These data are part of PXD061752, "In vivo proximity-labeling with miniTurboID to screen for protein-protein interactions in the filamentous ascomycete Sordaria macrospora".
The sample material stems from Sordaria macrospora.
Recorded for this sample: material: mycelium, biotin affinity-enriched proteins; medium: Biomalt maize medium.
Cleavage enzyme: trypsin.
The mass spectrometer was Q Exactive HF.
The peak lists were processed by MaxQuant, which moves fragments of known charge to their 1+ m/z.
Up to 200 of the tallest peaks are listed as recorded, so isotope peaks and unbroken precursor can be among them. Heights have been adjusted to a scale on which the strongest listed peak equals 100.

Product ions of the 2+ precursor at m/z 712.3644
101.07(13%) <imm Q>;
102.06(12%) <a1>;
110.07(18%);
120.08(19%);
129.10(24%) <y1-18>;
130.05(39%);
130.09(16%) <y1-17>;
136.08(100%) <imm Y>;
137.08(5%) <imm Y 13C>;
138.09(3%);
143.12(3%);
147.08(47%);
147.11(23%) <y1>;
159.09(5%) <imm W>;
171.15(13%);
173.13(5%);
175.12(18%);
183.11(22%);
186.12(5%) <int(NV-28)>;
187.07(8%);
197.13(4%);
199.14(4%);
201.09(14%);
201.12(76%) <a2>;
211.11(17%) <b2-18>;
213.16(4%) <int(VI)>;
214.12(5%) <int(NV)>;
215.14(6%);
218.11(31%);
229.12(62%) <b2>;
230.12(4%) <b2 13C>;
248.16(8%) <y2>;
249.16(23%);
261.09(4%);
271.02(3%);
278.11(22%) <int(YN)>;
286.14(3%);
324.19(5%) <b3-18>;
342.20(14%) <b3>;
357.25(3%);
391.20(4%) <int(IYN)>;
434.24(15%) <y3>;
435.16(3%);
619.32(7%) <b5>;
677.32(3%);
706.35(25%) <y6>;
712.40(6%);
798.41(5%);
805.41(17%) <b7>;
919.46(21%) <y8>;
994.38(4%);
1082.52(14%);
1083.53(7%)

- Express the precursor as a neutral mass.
  1422.714 Da; that is (m/z − 1.00728) times 2.

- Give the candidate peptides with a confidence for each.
  EVIYNVSGQWTK (prob. 99%)